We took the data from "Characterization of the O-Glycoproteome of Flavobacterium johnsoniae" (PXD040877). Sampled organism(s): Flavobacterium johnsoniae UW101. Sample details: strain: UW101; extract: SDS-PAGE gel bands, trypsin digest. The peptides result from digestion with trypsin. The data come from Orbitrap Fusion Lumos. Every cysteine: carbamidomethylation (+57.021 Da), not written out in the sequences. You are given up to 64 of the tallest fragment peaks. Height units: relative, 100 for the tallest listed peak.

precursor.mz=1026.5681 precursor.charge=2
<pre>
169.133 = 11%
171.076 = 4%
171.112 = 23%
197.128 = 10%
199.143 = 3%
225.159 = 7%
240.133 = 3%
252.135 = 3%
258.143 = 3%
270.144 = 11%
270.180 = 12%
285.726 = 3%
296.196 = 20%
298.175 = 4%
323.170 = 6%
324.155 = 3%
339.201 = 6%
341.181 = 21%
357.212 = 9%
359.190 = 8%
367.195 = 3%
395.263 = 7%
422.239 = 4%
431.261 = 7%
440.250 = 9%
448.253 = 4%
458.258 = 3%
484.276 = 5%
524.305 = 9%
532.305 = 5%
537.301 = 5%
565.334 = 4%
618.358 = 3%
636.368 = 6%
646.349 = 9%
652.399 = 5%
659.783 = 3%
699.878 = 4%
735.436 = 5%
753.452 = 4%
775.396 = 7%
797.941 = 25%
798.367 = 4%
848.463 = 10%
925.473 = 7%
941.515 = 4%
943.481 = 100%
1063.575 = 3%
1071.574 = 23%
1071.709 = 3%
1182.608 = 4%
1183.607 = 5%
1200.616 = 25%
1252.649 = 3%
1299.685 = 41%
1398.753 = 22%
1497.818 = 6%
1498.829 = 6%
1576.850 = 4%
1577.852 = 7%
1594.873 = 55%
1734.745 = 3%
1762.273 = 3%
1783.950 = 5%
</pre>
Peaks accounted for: y10 (943.48) | y16 (1594.87) | y13 (1299.69) | y12 (1200.62) | y16++ (797.94) | b2 (171.11) | y11 (1071.57) | y14 (1398.75) | int. PVV (296.20) | b3 (270.18) | int. PV-CO (169.13) | int. PV (197.13) | y17++ (848.46) | b4 (357.21) | int. PVVVE (524.31) | b5-H2O (440.25) | y7 (646.35) | int. AVST (359.19) | y10-H2O (925.47) | y16-NH3 (1577.85) | int. PVVV (395.26) | y5 (431.26) | y8 (775.40) | b4-H2O (339.20) | b7-H2O (636.37) | y15 (1497.82) | y15 isotope (1498.83) | b6-H2O (537.30) | y6 (532.31) | b8-H2O (735.44) | int. PVVVEK (652.40) | y12-H2O isotope (1183.61) | y14++ (699.88) | y12-H2O (1182.61) | y19++ (941.52) | y16-H2O (1576.85) | int. TPV (298.18) | b8 (753.45) | int. VV (199.14) | int. EK-H2O (240.13) | int. EK (258.14) | b5 (458.26)
Top candidate: VAVSTPVVVEKPAENTGGGIK
Estimated probability: 99%
Modified residues: none
Chemical formula: C90H154N24O30
Monoisotopic mass: 2051.1263 Da
Matched intensity: 83%
Bond coverage: 14 of 20
Protein's organism: Flavobacterium johnsoniae
Residues whose order the peaks leave open: V1-A2, P12-A13, G17-K21